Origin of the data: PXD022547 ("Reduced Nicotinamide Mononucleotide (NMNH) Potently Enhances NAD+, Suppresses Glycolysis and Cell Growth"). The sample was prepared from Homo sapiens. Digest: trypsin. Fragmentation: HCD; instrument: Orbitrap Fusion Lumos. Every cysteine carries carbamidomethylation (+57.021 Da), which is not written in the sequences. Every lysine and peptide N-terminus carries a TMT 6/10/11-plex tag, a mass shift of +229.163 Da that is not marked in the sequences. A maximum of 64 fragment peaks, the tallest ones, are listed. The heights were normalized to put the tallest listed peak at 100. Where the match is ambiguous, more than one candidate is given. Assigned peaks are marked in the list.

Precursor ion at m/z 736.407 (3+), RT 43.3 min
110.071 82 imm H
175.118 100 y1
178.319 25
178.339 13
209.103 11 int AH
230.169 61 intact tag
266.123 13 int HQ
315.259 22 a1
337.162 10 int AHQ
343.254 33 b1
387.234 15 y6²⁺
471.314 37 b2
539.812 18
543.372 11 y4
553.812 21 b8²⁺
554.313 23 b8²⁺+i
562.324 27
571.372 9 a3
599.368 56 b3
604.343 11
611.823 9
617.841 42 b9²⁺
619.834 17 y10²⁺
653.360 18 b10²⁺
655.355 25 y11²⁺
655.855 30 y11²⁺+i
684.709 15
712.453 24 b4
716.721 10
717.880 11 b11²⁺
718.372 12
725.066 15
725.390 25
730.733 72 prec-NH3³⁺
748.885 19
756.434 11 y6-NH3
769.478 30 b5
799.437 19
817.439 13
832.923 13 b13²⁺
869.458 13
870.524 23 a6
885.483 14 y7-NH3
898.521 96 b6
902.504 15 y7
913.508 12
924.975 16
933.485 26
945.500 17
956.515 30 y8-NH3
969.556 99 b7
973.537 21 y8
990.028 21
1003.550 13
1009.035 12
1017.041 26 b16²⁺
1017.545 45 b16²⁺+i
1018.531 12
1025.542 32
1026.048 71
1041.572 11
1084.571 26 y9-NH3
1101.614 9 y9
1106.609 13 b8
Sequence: LQQLGEAHQAETEVLRR (0.99)
Calculated mass: 2206.2021 Da
Bonds covered: 13 of 16
Protein match: Nuclear mitotic apparatus protein 1 (NUMA1, Q14980)
Protein positions: 771-787
Taxon: Homo sapiens